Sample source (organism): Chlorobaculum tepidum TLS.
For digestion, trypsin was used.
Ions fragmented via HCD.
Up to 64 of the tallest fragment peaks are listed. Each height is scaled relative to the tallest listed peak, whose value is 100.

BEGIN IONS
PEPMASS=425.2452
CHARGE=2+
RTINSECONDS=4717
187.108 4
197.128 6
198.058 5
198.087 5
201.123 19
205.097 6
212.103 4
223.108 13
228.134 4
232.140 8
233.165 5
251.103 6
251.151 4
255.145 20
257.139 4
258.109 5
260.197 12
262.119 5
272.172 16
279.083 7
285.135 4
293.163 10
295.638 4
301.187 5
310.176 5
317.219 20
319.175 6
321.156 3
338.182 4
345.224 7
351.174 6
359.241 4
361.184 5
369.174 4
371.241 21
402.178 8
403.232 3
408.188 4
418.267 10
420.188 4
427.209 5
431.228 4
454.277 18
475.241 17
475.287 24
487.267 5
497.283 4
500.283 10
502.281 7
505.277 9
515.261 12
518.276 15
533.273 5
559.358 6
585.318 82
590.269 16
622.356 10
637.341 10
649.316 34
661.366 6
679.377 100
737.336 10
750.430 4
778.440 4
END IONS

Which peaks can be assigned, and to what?
y2 +LK = 260.197, y3 +G = 317.219, y4 +T = 418.267, y5 +G = 475.287, y6 +F = 622.356, y7 +G = 679.377, y8 +V = 778.440, b3 +AVG = 228.134, b6 +FGT = 533.273, y4-NH3(2+) = 201.123, y7-H2O = 661.366, b6-H2O = 515.261, a6 = 505.277, int. GFG = 262.119

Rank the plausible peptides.
AVGFGTGLK
Confidence in the match: 99%
Competing matches: n/a

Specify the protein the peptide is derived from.
Toluene transport protein, putative (CT2230, Q8KAD3), residues 244 to 252.

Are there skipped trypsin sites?
Zero.